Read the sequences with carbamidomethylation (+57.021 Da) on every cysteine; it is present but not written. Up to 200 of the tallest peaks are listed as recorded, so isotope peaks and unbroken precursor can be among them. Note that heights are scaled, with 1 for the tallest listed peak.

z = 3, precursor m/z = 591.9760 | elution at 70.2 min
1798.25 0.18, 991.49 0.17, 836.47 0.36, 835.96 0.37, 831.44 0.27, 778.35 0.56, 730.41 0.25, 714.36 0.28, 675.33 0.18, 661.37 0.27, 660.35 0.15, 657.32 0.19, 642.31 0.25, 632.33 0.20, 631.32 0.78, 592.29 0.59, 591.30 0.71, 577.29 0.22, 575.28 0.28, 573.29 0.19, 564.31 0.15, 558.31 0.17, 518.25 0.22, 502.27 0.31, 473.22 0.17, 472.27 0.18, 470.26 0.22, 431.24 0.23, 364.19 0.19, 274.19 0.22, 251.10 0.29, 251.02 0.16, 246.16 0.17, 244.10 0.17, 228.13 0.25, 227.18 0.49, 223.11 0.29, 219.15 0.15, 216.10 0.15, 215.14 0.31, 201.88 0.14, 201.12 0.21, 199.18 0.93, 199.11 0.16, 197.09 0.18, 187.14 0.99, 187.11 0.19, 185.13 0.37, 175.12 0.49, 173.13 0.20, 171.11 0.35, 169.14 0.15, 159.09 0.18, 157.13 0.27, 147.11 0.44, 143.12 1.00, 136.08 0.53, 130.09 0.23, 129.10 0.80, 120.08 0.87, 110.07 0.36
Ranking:
  LIINELSNVM(+15.99)EANAAR, 90%
PTMs: oxidation on M10
Formula: C74H128N22O26S
Intensity explained: 23%
Bonds covered: 7 of 15
Measured neutral mass: 1772.906 Da
Order not fixed by the main ion series: I3-V9, N13-A14
Peak assignments:
175.12,y1
246.16,y2
431.24,y4
502.27,y5
631.32,y6
778.35,y7
227.18,b2
714.36,y7-CH4SO
199.18,a2
470.26,int. IINE
632.33,y6 isotope

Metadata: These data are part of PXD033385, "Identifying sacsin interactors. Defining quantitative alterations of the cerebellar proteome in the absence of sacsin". The study covers Homo sapiens and Mus musculus. Sample conditions: strain: C57BL/6; material: cerebellum; genotype: Sacs knockout; extract: whole tissue lysate (8 M urea); method: Orbitrap Exploris 480. Enzymatic digestion was performed using trypsin. The peptide ions were fragmented by HCD.